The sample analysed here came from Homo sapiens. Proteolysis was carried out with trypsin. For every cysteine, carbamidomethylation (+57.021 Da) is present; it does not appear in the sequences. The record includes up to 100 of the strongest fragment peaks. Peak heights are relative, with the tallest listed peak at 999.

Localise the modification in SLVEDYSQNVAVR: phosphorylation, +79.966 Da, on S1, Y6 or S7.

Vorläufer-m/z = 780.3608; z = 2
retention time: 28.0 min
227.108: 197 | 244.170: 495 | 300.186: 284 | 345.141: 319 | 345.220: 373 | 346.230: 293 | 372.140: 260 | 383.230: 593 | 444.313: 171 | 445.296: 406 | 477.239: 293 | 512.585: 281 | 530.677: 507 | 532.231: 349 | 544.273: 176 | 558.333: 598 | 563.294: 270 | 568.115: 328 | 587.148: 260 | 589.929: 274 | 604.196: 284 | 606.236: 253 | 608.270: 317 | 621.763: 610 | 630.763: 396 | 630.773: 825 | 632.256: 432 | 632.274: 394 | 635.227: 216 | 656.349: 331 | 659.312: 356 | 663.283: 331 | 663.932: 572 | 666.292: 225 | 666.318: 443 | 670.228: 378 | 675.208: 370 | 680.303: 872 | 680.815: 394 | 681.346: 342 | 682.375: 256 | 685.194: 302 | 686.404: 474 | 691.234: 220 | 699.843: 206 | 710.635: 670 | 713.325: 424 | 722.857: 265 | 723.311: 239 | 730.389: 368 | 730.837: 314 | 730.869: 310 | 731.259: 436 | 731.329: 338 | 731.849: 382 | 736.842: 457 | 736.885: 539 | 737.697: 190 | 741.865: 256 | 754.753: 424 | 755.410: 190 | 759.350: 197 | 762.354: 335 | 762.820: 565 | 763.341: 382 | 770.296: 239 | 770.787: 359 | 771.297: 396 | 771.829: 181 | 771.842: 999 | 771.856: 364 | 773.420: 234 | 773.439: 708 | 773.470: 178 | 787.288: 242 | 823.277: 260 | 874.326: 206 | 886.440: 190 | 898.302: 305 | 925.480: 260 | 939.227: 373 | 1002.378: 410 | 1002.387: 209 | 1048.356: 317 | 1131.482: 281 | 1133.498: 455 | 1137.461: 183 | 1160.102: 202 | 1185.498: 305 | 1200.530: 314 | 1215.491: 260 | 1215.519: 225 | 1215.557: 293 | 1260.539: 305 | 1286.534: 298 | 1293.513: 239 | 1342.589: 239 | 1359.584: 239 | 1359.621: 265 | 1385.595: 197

Fits Y6, not S7: y7 at 773.420 and b6 at 787.288. A modification at Y6 accounts for y10++ at 630.763, y11++ at 680.303 and y12++ at 736.842, whereas one at S1 does not. Assigned site Y6: SLVEDY[+79.9663]SQNVAVR.

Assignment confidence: 99%
Explained peaks: 771.842 (precursor-NH3++) | 680.303 (y11++) | 621.763 (y10-H2O++) | 558.333 (y5) | 686.404 (y6) | 736.842 (y12++) | 1002.378 (b8) | 630.763 (y10++) | 345.220 (y3) | 1260.539 (y10) | 1286.534 (b11) | 300.186 (b3) | 1131.482 (y9) | 1215.491 (b10) | 787.288 (b6) | 1342.589 (y11-NH3) | 1359.584 (y11) | 773.420 (y7) | 874.326 (b7) | 1385.595 (b12) | 755.410 (y7-H2O)